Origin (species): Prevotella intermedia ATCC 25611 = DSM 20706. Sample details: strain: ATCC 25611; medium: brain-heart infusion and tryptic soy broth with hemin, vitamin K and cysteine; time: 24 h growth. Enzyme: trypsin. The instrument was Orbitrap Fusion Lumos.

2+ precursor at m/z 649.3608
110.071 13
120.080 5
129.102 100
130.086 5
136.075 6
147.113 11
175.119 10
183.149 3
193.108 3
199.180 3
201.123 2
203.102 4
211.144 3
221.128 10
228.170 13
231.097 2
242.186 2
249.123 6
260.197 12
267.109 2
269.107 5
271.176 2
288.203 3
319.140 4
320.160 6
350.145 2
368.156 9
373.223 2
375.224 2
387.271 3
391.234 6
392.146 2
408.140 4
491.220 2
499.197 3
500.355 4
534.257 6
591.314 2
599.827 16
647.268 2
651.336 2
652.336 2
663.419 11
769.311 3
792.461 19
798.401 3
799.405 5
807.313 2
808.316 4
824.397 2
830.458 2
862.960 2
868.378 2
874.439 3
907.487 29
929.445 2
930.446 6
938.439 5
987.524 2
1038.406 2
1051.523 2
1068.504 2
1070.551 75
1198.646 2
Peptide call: VKYDEYLVLR (confident)
Molecular formula: C61H96N14O17
Theoretical neutral mass: 1296.7078 Da
Precursor error: -0.6 ppm
Explained intensity: 43%
Bonds covered: 9 of 9
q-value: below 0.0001
Observed mass: 1296.707 Da
Annotation:
ion	m/z
immonium Y	136.075
y1+	175.119
b2-NH3+	211.144
b2+	228.170
y2-NH3+	271.176
y2+	288.203
b3-H2O+	373.223
y3+	387.271
b3+	391.234
internal YDE	408.140
y4+	500.355
y9-NH3++	591.314
y9++	599.827
y5+	663.419
y6+	792.461
y7+	907.487
y8+	1070.551
y9+	1198.646
Likely interfering peptide: TEHMFFEDLK [z=2] - y1+ 147.113, b2+ 231.097, y2+ 260.197, b3+ 368.156, y3+ 375.224, b4+ 499.197, y5+ 651.336, y6+ 798.401, y7+ 929.445